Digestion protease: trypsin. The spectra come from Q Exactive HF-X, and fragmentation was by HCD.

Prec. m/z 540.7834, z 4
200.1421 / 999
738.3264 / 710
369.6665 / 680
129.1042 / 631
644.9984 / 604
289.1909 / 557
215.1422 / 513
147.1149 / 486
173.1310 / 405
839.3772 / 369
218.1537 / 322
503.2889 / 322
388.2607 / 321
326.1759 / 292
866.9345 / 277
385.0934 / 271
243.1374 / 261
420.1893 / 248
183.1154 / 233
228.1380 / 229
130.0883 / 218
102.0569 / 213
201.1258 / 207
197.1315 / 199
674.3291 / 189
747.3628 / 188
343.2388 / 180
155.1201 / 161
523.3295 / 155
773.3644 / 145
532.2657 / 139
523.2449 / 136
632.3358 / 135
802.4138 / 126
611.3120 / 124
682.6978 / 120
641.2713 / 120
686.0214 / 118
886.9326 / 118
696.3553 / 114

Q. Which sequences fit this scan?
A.
  NLTVEKQDREVTDEDVAAK - 99%

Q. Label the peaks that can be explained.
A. a2 = 200.1421, y1-H2O = 129.1042, y17 3+ = 644.9984, y3 = 289.1909, internal-LT = 215.1422, y1 = 147.1149, y2 = 218.1537, y5 = 503.2889, y4 = 388.2607, y15 2+ = 866.9345, b2 = 228.1380, y1-NH3 = 130.0883, imm(E) = 102.0569, y2-NH3 = 201.1258, internal-LT-H2O = 197.1315, y12 2+ = 674.3291, y7 = 747.3628, y6 = 632.3358, y14 2+ = 802.4138, y16 3+ = 611.3120, y18 3+ = 682.6978, b15 2+ = 886.9326

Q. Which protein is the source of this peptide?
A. Trigger factor (tig, A0AAW9JRS1, Carnobacterium maltaromaticum), residues 123 to 141.

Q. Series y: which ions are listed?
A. y1, y2, y3, y4, y5, y6, y7, y12, y14, y15, y16, y17 and y18.

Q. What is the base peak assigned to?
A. The peak at m/z 200.1421 is assigned to a2, which represents the first 2 residues (NL), charge 1+, minus CO.